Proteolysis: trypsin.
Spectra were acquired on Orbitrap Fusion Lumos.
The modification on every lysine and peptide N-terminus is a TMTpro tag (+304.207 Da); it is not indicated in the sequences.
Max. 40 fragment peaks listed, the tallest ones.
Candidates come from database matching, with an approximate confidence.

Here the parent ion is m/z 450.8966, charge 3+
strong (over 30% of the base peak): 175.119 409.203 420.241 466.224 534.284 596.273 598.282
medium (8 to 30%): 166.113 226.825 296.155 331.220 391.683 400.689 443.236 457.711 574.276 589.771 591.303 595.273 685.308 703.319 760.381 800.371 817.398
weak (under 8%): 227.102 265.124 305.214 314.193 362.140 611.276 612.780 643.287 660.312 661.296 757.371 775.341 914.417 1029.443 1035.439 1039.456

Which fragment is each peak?
175.119 (y1), 331.220 (y2), 166.113 (y2++), 591.303 (y4), 296.155 (y4++), 817.398 (y6), 409.203 (y6++), 466.224 (y7++), 420.241 (b1), 534.284 (b2), 760.381 (b4), 314.193 (y2-NH3), 443.236 (y3-NH3), 574.276 (y4-NH3), 703.319 (y5-NH3), 800.371 (y6-NH3), 400.689 (y6-NH3++), 914.417 (y7-NH3), 457.711 (y7-NH3++), 227.102 (int. PE), 643.287 (int. PEMER), 305.214 (intact tag)

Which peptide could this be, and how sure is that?
DNPEMERR 0.99

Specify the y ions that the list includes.
y1, y2, y4, y6 and y7.

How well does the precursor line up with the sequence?
The calculated m/z is 450.8967, so the error is -0.2 ppm.